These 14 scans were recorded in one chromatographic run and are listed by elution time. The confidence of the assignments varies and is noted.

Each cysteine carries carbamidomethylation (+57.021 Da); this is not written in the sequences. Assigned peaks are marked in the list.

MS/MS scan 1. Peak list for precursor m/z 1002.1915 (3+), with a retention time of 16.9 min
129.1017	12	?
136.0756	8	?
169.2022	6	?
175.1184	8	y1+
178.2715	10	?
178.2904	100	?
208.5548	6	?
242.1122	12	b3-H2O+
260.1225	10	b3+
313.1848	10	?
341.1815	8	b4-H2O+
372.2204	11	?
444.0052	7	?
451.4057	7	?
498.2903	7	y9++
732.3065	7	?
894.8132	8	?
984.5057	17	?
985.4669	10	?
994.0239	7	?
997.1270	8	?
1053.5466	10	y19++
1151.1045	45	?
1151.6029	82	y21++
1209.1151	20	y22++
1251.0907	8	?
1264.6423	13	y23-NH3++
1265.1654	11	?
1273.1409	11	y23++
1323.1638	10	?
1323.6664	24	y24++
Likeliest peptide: TGTVTQDPVQAN[Deamidated]QPLTQQTPNPGVSLRR (25%); else TGTVTQDPVQANQPLTQQ[Deamidated]TPNPGVSLRR (15%); else TGTVTQDPVQANQPLTQ[Deamidated]QTPNPGVSLRR (15%); else TGTVTQDPVQ[Deamidated]ANQPLTQQTPNPGVSLRR (15%)
The site of the modification is ambiguous.

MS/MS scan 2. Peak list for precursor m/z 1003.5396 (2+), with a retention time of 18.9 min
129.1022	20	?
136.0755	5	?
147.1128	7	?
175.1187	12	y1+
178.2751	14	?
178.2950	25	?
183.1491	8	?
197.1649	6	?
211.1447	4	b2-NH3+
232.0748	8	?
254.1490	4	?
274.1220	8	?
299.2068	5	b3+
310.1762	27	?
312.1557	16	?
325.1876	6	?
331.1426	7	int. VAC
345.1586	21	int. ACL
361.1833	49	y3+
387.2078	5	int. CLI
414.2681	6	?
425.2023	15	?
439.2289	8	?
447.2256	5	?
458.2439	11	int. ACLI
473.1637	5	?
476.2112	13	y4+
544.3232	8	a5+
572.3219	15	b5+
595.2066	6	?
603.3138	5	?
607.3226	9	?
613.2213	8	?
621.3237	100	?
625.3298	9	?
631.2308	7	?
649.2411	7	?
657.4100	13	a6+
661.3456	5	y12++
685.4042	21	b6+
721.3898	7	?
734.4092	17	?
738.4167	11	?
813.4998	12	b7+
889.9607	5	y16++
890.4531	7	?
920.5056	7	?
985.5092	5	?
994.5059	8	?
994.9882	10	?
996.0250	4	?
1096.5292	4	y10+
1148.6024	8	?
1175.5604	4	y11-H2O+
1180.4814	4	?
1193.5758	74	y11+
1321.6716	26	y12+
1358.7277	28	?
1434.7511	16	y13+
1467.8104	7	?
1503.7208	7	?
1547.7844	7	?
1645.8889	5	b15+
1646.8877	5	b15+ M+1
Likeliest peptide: KVACLIKPSVSISFN[Deamidated]GER (99%)

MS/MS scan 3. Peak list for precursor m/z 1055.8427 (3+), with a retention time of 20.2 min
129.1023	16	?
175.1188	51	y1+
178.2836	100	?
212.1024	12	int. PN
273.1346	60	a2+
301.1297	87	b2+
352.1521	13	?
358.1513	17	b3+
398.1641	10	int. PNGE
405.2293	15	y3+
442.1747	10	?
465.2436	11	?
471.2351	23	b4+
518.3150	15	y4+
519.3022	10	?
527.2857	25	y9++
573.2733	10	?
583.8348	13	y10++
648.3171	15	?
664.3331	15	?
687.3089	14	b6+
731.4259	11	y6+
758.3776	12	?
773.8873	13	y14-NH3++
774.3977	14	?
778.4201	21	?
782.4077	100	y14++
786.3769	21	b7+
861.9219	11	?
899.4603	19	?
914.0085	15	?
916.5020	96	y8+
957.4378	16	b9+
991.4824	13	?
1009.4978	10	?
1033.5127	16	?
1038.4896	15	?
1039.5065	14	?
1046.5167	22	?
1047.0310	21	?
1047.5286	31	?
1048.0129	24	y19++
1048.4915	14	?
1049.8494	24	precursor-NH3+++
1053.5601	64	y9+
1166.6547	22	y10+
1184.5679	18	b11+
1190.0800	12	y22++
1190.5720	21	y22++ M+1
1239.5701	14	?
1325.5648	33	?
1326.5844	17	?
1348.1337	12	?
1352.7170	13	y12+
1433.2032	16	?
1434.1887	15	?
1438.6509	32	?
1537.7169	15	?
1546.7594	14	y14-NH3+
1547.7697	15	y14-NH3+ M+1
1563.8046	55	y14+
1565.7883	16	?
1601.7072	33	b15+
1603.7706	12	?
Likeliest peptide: HYGLSEVGNINSSQDPNGELHGQNVLMVR picked at isotope +1 (55%); else HYGLSEVGNINSSQ[Deamidated]DPNGELHGQNVLMVR (30%)
Deamidation and a 13C precursor both add about 1 Da.
Source protein: Spermatogenesis-associated protein 20 (Spata20, Q80YT5)
Taxon: Mus musculus

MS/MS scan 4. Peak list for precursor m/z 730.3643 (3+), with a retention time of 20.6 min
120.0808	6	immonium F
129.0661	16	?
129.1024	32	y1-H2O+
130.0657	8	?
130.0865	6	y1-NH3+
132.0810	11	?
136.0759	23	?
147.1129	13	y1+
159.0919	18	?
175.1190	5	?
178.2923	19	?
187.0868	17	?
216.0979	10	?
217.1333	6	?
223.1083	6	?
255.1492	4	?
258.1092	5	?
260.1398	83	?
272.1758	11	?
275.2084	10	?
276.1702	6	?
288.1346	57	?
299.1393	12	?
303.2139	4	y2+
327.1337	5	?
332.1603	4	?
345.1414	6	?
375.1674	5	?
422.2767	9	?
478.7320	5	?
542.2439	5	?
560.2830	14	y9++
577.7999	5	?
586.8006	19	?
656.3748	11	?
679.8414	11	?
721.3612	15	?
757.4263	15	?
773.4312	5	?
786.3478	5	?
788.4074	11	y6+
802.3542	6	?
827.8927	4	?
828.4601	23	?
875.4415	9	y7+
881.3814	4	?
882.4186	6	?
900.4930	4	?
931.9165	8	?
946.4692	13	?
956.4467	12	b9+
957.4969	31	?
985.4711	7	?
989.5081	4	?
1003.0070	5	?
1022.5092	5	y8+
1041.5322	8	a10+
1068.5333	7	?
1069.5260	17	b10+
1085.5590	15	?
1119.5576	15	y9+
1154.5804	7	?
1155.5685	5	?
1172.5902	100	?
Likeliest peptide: QGDREAELGLPFSPLCDRK picked at isotope +1 (90%)
Source protein: Dual specificity calcium/calmodulin-dependent 3',5'-cyclic nucleotide phosphodiesterase 1C (Pde1c, Q64338)
Taxon: Mus musculus

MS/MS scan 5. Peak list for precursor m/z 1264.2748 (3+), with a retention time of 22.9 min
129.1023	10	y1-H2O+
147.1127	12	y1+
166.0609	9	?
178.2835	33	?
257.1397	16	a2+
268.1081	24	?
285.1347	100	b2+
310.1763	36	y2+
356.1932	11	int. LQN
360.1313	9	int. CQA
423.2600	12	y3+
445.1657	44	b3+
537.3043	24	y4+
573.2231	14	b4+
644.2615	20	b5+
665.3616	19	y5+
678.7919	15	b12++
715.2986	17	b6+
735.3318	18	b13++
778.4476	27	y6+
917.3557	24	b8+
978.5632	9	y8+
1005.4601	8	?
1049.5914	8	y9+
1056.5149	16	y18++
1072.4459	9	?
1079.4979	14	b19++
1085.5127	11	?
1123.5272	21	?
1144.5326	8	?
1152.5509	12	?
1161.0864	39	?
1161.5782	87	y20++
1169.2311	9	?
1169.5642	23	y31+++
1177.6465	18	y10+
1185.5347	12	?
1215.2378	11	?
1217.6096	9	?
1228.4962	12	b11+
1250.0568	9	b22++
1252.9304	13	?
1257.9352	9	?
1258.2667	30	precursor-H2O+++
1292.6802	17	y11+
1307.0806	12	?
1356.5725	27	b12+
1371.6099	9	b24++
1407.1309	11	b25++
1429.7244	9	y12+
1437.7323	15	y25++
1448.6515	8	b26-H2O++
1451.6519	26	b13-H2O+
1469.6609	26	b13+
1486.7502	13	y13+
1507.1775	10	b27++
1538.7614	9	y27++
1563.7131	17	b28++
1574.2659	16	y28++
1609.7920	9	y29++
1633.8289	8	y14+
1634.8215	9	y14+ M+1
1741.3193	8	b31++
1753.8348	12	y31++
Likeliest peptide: FHCQAASDSSHKIPISN[Deamidated]FEFGHDQATVLQNLYK (90%)
Source protein: Protein maelstrom homolog (Mael, Q8BVN9)
Taxon: Mus musculus

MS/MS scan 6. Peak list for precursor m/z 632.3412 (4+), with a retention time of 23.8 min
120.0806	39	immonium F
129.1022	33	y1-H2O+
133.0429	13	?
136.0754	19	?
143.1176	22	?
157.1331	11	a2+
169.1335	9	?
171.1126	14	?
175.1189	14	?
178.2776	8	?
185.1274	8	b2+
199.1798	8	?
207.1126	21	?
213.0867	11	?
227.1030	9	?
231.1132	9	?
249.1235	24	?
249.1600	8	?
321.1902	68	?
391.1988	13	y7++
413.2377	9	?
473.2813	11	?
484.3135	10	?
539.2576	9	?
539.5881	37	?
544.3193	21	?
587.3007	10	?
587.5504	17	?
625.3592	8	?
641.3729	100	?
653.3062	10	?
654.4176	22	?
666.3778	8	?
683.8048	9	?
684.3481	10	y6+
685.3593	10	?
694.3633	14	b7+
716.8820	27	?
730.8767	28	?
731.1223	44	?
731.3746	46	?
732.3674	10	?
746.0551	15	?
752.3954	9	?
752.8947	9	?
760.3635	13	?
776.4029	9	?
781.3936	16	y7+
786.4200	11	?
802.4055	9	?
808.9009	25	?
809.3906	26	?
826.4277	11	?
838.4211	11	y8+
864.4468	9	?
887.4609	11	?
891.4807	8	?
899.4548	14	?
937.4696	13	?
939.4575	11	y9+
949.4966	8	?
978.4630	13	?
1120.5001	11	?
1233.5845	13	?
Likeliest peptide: ALPHFGAPVMKVPLQTGPGFTMTK picked at isotope +1 (90%)
Source protein: IQ domain-containing protein N (Iqcn, A0A1D5RMD1)
Taxon: Mus musculus

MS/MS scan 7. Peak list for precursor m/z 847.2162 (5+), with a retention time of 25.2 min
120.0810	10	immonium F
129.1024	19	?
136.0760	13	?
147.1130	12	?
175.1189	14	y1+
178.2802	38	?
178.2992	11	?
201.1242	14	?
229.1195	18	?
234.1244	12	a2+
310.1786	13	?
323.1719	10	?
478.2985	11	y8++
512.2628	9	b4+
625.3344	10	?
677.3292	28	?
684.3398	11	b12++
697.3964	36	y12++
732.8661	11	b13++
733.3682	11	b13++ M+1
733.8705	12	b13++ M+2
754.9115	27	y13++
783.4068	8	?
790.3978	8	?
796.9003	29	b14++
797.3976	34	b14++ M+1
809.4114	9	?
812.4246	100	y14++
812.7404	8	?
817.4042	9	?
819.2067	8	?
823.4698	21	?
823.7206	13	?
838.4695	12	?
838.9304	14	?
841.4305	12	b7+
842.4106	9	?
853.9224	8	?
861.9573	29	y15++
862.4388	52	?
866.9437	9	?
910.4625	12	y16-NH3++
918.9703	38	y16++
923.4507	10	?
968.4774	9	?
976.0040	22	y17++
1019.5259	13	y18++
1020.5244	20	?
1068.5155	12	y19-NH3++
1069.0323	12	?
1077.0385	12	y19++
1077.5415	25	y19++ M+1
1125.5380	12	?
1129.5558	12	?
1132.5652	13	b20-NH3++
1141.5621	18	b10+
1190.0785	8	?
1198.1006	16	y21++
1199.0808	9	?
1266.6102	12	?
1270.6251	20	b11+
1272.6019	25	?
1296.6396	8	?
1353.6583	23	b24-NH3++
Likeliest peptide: NFLHLTDKDGEPPQMLLEDSNNVDDSVHDRFIGPLPR picked at isotope +1 (98%)
Source protein: Ubiquitin carboxyl-terminal hydrolase 47 (Usp47, Q8BY87)
Taxon: Mus musculus

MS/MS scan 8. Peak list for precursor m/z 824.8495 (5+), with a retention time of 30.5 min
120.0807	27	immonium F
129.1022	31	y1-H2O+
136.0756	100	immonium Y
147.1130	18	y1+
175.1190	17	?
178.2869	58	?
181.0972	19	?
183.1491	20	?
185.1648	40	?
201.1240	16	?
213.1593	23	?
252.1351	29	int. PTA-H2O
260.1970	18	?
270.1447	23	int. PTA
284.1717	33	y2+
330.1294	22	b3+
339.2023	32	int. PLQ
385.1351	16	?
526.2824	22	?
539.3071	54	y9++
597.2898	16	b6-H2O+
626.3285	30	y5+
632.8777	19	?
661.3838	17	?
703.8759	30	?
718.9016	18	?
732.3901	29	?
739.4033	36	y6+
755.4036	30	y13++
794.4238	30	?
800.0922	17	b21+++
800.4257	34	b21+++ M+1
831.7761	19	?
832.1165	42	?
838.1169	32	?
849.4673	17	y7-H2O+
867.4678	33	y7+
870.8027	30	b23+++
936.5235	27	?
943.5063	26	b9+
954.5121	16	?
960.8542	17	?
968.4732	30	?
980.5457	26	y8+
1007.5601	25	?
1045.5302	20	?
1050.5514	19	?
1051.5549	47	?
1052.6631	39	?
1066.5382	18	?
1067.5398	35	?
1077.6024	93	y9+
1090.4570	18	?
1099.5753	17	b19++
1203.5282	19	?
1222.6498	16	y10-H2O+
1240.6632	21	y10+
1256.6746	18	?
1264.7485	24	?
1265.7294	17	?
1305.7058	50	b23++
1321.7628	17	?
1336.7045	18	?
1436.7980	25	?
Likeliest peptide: VDDALTSKLPMFYLVNRPHISLVPTAYPLQINLDHK picked at isotope +1 (90%)
Source protein: Adenosine deaminase domain-containing protein 1 (Adad1, Q5SUE7)
Taxon: Mus musculus

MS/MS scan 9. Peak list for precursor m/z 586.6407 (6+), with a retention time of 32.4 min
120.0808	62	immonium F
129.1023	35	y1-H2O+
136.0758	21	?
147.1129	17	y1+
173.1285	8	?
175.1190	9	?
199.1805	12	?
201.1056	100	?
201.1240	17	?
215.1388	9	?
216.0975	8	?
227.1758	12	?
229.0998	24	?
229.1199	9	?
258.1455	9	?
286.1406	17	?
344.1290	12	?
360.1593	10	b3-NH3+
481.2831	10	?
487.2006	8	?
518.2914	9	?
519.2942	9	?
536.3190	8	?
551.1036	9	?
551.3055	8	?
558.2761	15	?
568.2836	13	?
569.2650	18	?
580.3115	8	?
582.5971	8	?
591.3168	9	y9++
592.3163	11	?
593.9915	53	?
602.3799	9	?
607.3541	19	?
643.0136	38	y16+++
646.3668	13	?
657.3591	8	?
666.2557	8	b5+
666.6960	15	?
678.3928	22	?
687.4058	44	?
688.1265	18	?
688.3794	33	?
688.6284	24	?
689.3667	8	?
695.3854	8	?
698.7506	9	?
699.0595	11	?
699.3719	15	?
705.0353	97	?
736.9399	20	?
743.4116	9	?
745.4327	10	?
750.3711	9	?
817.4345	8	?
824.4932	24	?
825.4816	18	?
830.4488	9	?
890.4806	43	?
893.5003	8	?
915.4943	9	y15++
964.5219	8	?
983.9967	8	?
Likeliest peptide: QTFCEVPDLDRIIPVLLEHGLERLPEHCK picked at isotope +1 (60%)

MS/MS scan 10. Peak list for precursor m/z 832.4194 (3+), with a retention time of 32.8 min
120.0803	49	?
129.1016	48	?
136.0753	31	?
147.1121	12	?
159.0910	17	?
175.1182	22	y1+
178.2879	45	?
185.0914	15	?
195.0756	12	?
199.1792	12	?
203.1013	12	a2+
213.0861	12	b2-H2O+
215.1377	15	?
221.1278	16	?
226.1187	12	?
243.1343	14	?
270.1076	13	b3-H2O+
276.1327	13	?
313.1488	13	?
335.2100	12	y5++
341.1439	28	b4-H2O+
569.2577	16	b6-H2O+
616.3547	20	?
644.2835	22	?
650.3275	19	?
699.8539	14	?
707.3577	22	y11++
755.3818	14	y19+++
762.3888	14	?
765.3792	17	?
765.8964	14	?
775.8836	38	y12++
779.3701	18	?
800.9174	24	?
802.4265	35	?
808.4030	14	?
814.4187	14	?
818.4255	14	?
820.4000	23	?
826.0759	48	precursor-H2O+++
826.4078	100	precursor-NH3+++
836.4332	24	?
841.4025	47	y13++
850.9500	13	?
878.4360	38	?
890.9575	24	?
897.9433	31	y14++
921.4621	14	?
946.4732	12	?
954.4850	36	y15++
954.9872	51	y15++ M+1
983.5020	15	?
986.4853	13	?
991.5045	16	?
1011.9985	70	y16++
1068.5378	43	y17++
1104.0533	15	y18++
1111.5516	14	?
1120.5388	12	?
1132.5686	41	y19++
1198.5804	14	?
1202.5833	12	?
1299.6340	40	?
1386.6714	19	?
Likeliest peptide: ETGALDLLMHMLCNPEPQIRR picked at isotope +1 (99%)
Source protein: Cullin-9 (Cul9, Q80TT8)
Taxon: Mus musculus

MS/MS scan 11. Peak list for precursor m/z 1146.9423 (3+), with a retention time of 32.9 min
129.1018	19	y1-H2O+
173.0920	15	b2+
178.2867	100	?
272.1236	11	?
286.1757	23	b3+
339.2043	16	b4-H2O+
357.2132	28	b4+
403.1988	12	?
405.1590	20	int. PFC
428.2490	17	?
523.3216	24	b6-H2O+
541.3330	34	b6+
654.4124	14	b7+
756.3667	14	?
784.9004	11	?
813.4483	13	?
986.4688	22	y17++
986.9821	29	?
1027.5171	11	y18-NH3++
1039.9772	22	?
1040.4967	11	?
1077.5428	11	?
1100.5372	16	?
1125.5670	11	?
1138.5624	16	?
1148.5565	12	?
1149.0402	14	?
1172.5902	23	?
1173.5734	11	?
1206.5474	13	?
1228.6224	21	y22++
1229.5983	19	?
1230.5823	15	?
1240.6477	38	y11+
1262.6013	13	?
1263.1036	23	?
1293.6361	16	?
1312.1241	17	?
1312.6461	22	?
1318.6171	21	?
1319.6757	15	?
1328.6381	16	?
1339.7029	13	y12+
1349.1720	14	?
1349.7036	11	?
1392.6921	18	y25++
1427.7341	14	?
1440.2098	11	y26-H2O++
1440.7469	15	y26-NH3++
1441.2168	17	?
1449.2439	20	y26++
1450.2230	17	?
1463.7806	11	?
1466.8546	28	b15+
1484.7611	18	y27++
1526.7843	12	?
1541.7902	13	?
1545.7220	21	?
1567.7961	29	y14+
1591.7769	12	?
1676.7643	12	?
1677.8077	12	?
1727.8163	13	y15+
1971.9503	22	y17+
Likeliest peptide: TALALAIAQELGSKVPFCPMVGSEVYSTEIKK picked at isotope +1 (90%)
Source protein: RuvB-like 1 (Ruvbl1, P60122)
Taxon: Mus musculus

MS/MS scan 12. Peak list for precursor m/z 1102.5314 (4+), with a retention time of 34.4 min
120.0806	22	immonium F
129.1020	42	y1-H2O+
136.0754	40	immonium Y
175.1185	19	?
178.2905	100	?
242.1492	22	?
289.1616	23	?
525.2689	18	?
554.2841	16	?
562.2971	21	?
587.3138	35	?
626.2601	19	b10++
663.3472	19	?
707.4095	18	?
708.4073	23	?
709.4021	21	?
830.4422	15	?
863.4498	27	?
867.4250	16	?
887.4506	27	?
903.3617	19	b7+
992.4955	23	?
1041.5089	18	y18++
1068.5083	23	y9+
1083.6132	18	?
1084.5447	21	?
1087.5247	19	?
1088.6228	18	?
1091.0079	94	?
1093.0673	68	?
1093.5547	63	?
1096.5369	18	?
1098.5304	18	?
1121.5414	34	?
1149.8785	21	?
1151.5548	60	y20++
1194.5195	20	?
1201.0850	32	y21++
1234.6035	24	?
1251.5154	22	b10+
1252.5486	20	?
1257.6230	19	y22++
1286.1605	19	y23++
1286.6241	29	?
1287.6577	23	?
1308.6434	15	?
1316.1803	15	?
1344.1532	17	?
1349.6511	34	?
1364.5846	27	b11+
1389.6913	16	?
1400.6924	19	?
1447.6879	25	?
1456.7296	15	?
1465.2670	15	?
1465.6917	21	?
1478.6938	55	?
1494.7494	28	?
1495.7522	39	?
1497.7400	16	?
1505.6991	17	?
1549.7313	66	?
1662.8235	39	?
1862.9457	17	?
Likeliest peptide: FHTQMEEYQGLLENNGLVGYAQEVLKETDQSCFVQTAK picked at isotope +2 (40%); else FHTQMEEYQGLLENN[Deamidated]GLVGYAQEVLKETDQSCFVQTAK picked at isotope +1 (15%)
Deamidation and a 13C precursor both add about 1 Da.

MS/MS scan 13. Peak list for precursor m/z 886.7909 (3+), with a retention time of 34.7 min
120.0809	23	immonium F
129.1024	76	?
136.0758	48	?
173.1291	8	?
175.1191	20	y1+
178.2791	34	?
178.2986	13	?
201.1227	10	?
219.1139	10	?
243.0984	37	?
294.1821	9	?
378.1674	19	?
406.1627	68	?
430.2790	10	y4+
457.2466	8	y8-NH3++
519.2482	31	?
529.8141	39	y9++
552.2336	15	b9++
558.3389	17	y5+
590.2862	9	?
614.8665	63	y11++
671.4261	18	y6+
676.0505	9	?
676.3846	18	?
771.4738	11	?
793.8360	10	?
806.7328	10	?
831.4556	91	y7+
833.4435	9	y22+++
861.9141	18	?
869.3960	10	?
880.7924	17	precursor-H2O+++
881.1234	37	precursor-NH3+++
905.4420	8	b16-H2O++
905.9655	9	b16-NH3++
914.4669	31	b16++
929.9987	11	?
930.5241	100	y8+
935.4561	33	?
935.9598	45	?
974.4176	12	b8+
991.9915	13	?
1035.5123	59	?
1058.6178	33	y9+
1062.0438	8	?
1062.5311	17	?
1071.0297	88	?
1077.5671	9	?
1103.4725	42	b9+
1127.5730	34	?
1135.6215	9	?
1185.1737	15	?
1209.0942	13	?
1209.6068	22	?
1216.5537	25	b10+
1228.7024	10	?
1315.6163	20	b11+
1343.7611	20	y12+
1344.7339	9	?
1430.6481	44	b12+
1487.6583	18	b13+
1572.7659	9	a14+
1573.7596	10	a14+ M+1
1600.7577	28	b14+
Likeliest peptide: CVFQ[Ammonia-loss]DRGQELVDGLKVCLQAALR (35%); else CVFQDRGQ[Ammonia-loss]ELVDGLKVCLQAALR (35%)
The site of the modification is ambiguous.

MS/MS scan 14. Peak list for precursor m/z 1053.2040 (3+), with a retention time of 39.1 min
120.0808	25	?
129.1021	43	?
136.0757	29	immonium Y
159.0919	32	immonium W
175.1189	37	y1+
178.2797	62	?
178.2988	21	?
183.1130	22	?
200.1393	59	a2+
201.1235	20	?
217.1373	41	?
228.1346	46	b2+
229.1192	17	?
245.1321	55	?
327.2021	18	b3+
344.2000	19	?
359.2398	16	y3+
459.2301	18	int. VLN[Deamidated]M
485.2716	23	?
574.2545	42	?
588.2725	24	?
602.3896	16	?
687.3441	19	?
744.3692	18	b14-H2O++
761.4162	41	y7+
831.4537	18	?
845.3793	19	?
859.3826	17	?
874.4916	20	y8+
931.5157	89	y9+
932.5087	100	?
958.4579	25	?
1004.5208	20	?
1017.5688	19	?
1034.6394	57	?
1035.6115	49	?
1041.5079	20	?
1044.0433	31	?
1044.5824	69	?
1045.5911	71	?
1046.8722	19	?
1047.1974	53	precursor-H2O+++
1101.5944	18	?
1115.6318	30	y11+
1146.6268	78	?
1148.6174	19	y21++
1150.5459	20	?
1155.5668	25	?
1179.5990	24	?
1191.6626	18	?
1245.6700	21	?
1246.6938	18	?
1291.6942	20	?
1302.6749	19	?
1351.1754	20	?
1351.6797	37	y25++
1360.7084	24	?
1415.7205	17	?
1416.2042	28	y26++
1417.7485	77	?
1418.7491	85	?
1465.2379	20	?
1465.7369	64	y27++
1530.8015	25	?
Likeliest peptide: QVVEGGYEVLN[Deamidated]MKGYTSWAIGLSVTDLAR (65%); else QVVEGGYEVLNMKGYTSWAIGLSVTDLAR picked at isotope +1 (20%)
Deamidation and a 13C precursor both add about 1 Da.
Source protein: L-lactate dehydrogenase C chain (Ldhc, P00342)
Taxon: Mus musculus

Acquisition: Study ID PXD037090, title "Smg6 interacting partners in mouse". Taxonomy: Mus musculus. Adult mouse testis lysate in nondenaturing buffer; IP with anti-SMG6, anti-SMG7 or rabbit IgG on Dynabeads Protein G; washed; nanoLC (C18, 30 min gradient) Orbitrap MS with HCD data-dependent acquisition. The sample: material: chromatoid body from testis; genotype: control (Smg6 floxed, Ngn3-Cre negative); extract: DDX4 immunoprecipitation (chromatoid body isolation). Digestion of the proteins employed trypsin. Tandem mass spectra were obtained on LTQ Orbitrap Elite by means of HCD fragmentation.